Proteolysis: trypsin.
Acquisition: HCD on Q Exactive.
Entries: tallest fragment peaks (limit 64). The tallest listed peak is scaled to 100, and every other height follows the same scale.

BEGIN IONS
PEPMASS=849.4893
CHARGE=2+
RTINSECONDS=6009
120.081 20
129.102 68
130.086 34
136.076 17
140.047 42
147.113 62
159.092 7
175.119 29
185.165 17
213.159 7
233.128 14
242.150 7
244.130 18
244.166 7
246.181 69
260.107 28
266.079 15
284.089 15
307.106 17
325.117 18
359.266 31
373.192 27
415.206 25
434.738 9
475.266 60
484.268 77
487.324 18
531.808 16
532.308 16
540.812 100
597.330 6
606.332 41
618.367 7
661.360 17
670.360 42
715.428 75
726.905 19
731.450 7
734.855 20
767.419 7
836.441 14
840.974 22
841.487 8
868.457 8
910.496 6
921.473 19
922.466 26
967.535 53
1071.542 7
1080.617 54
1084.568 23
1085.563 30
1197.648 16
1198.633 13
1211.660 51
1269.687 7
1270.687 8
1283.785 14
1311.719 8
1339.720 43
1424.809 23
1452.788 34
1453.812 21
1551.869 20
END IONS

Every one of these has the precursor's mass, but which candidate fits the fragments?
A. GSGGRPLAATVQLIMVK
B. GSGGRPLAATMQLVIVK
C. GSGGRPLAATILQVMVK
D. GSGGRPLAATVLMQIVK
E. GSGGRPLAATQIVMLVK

Candidate D: GSGGRPLAATVLMQIVK. The b and y ions that match come to 13 for A, 13 for B, 10 for C, 22 for D and 13 for E.

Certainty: very strong
Fragment matches: y1-H2O (129.10); y1-NH3 (130.09); y1 (147.11); internal-VL-CO (185.17); internal-VL (213.16); internal-QI (242.15); internal-AAT (244.13); y2 (246.18); internal-MQ (260.11); y3 (359.27); internal-LMQ (373.19); b5 (415.21); b10^2 (434.74); b11-H2O^2 (475.27); b11^2 (484.27); y4 (487.32); b12-H2O^2 (531.81); b12-H2O^2+i (532.31); b12^2 (540.81); b13-H2O^2 (597.33); b13^2 (606.33); y5 (618.37); b14-H2O^2 (661.36); b14^2 (670.36); b15^2 (726.91); y6 (731.45); b9 (767.42); precursor-NH3^2 (840.97); b10 (868.46); b11 (967.54); b12 (1080.62); b13 (1211.66); y12 (1283.79); a14 (1311.72); b14 (1339.72); a15 (1424.81); b15 (1452.79); b16 (1551.87)